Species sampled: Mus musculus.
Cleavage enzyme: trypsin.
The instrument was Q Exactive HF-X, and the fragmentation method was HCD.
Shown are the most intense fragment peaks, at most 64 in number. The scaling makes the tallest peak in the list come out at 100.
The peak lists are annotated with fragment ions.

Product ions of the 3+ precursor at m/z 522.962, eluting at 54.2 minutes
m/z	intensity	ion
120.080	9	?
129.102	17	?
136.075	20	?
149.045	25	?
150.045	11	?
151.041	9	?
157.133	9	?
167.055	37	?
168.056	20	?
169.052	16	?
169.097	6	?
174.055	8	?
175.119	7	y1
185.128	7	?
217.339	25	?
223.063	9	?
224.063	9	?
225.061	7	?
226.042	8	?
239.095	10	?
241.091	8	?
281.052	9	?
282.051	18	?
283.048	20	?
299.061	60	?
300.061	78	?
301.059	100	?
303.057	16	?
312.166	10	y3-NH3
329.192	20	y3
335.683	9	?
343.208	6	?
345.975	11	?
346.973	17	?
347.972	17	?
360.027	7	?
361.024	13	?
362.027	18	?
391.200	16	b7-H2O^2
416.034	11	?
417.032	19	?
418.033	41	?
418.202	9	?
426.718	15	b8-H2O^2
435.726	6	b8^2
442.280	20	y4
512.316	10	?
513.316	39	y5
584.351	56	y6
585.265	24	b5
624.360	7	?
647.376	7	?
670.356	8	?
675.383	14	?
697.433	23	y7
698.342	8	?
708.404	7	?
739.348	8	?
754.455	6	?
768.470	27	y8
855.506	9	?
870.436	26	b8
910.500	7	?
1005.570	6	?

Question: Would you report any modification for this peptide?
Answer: No.

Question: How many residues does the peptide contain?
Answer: Its length is 15 residues.

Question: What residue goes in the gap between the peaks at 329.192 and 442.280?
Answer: Spacing 113.088 -> leucine or isoleucine (L/I), residue mass 113.084.

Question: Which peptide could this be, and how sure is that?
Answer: QRDANLTALAAIGPR - 99%

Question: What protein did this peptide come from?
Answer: TATA-box binding protein associated factor 4 (Taf4, E9QAP7), residues 958 to 972.

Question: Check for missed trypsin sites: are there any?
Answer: 1 in total, after R2.

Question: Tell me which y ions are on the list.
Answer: y1, y3, y4, y5, y6, y7 and y8.

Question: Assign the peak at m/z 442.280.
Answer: The ion observed at m/z 442.280 is y4. It represents the last 4 residues (IGPR), charge 1+.